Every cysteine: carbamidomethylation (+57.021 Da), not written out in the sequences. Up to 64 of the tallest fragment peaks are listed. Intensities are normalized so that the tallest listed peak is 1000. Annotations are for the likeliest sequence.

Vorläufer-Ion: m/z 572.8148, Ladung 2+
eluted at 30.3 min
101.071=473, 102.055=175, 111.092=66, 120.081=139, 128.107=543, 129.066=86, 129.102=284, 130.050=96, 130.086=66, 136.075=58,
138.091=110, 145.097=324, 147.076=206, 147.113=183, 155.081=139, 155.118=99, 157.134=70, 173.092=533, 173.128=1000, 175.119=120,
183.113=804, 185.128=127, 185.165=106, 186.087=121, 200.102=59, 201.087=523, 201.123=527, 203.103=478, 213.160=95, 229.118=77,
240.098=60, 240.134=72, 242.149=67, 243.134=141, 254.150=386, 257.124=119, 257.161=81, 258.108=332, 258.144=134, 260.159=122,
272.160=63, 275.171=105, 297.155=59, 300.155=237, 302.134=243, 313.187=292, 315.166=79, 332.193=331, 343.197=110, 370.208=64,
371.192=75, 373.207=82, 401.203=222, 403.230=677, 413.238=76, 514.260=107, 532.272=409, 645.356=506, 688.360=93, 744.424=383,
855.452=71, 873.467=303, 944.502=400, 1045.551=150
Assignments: y1 147.11 | y2 275.17 | y3 332.19 | y4 403.23 | y5 532.27 | y6 645.36 | y7 744.42 | y8 873.47 | y9 944.50 | y10 1045.55 | b2 201.12 | b3 272.16 | b4 401.20 | y1-H2O 129.10 | y1-NH3 130.09 | y2-H2O 257.16 | y2-NH3 258.14 | y3-NH3 315.17 | y5-H2O 514.26 | y8-H2O 855.45 | b2-H2O 183.11 | b3-H2O 254.15 | a2 173.13 | a4 373.21 | internal-AG 129.07 | internal-TA-CO 145.10 | internal-TA-H2O 155.08 | internal-TA 173.09 | internal-VI-CO 185.17 | internal-GQ 186.09 | internal-AE 201.09 | internal-VI 213.16 | internal-EV 229.12 | internal-EAG-H2O 240.10 | internal-IE 243.13 | internal-AGQ 257.12 | internal-EAG 258.11 | internal-AEV 300.16 | internal-TAE 302.13 | internal-IEAG 371.19 | internal-AEVI 413.24 | imm Q 101.07 | imm E 102.06
Peptide call: VTAEVIEAGQK
Assignment confidence: high, 99%
Next best: -
Modifications: none
Protein match: D-3-phosphoglycerate dehydrogenase (Synpcc7942_1501, Q31N38)
Position in protein: 70-80
Taxon: Synechococcus elongatus
Observed mass: 1143.615 Da
Residues whose order the peaks leave open: none

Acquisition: In terms of species, the sample is from Synechococcus elongatus PCC 7942 = FACHB-805. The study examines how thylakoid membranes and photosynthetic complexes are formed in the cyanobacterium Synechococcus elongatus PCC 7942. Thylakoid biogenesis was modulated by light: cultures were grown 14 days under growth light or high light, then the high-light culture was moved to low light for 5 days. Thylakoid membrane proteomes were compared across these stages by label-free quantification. Experimental condition: strain: PCC 7942; material: isolated thylakoid membranes; genotype: wild type; medium: BG11; treatment: growth light (40 µmol photons m-2 s-1); time: 14 days. Enzyme used for proteolysis: trypsin. Instrument for these spectra: Q Exactive.